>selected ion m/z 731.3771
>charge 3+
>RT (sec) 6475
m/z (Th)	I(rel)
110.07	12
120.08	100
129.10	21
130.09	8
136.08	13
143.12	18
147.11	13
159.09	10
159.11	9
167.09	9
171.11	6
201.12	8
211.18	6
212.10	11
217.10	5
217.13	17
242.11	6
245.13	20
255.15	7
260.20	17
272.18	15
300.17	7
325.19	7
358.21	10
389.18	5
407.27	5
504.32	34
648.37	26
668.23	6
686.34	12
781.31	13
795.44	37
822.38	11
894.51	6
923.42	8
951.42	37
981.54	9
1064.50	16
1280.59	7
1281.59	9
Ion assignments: imm. H = 110.07; imm. F = 120.08; y1-H2O = 129.10; y1-NH3 = 130.09; a2 = 143.12; y1 = 147.11; b2 = 171.11; int(PF-CO) = 217.13; int(GSP) = 242.11; int(PF) = 245.13; y2 = 260.20; int(PFL) = 358.21; int(FGSP) = 389.18; y3 = 407.27; y4 = 504.32; y6 = 648.37; y7 = 795.44; b8 = 822.38; y8 = 894.51; a9 = 923.42; b9 = 951.42; y9 = 981.54; b10 = 1064.50; b12-H2O = 1280.59; b12-H2O isotope = 1281.59
ID: AVIGDH[+57.0215]GDEIFSVFGSPFLK
Posterior probability: 0.55
Other candidates: none in contention
Precursor neutral mass: 2191.109 Da

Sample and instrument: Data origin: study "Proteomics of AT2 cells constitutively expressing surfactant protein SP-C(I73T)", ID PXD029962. The sample comes from Mus musculus. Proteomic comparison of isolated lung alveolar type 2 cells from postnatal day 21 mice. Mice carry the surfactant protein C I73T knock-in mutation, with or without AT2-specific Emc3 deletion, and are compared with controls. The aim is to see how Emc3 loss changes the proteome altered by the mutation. Conditions of this sample: strain: C57BL/6J; material: isolated lung alveolar type 2 cells; genotype: wild type (WT/CreERT). The protein sample was treated with trypsin for digestion. The peptide ions were fragmented by HCD; the mass spectrometer was Q Exactive HF.